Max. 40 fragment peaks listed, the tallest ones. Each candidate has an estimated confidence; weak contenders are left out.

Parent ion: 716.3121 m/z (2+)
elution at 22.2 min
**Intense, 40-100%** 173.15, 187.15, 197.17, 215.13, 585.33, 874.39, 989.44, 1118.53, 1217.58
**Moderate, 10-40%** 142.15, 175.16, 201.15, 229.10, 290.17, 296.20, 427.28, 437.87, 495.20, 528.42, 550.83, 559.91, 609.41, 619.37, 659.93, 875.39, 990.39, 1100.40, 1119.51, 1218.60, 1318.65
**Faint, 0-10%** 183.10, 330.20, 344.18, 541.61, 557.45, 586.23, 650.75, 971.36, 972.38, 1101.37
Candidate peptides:
* ITVEDC[Carbamidomethyl]EGTHDR, 0.99
Chemical formula: C56H90N18O24S; Share of listed intensity explained: 84%; Bonds covered: 10 of 11; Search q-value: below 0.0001; Taxon: Mycolicibacterium smegmatis; Observed mass: 1430.610 Da; Residues whose order the peaks leave open: C6-E7
Fragment assignments:
1118.53	y9
989.44	y8
197.17	b2-H2O
585.33	y5
874.39	y7
215.13	b2
187.15	a2
1217.58	y10
559.91	y9++
296.20	b3-H2O
609.41	y10++
175.16	y1
427.28	y3
659.93	y11++
290.17	y2
550.83	y9-H2O++
1119.51	y9 isotope
990.39	y8 isotope
1218.60	y10 isotope
1100.40	y9-H2O
495.20	y8++
1318.65	y11
875.39	y7 isotope
437.87	y7++
528.42	y4
1101.37	y9-H2O isotope
972.38	y8-NH3
586.23	y5 isotope
650.75	y11-H2O++
971.36	y8-H2O

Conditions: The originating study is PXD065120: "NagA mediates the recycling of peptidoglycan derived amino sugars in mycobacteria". Source species: Mycolicibacterium smegmatis. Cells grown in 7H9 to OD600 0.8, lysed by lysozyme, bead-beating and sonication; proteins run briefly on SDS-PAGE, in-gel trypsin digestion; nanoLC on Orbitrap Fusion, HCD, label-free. Sample details: material: whole cells; medium: Middlebrook 7H9; time: mid-exponential phase (OD600 0.8); genotype: wild type. Digestion was done with trypsin. Analysis was carried out on Orbitrap Fusion. MS2 resolution: low (0.5 m/z tolerance).